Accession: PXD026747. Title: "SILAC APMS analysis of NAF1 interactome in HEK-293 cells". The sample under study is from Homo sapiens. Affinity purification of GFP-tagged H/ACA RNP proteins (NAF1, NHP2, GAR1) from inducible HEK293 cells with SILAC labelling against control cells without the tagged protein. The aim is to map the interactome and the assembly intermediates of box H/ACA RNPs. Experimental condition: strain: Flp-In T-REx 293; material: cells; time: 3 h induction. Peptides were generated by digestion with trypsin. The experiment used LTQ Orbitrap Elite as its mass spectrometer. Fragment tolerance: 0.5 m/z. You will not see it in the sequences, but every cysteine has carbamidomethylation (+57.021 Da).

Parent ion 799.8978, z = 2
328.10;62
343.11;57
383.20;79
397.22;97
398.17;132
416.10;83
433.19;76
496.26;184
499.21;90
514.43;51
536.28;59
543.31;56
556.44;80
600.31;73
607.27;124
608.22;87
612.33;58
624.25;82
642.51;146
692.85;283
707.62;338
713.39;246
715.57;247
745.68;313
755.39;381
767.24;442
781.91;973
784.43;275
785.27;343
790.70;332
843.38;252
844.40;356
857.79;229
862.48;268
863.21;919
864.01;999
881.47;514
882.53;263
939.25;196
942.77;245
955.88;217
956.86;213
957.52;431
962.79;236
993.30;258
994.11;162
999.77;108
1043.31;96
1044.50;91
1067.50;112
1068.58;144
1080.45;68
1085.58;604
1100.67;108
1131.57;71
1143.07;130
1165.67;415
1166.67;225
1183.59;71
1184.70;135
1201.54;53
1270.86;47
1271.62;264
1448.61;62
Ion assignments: 398.17 = y3+, 499.21 = y4+, 600.31 = y5+, 844.40 = y7+, 957.52 = y8+, 1085.58 = y9+, 543.31 = y9++, 1184.70 = y10+, 1271.62 = y11+, 692.85 = y12++, 328.10 = b3+, 514.43 = b5+, 642.51 = b6+, 755.39 = b7+, 1100.67 = b10+, 1201.54 = b11+, 1448.61 = b13+, 1067.50 = y9-H2O+, 1068.58 = y9-NH3+, 397.22 = b4-H2O+, 496.26 = b5-H2O+, 1183.59 = b11-H2O+, 1270.86 = b12-H2O+, 790.70 = prec-H2O++
Suggested sequence: DVISVQLEDTTSCK[+4.0251]
Confidence in the match: almost certain, 99%
Chemical formula: C65H107[2H]4N17O27S
Calculated monoisotopic mass: 1597.7807 Da
Matched intensity: 30%
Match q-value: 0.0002
From protein: Zinc finger MYM-type protein 1 (ZMYM1, Q5SVZ6)
Measured neutral mass: 1597.781 Da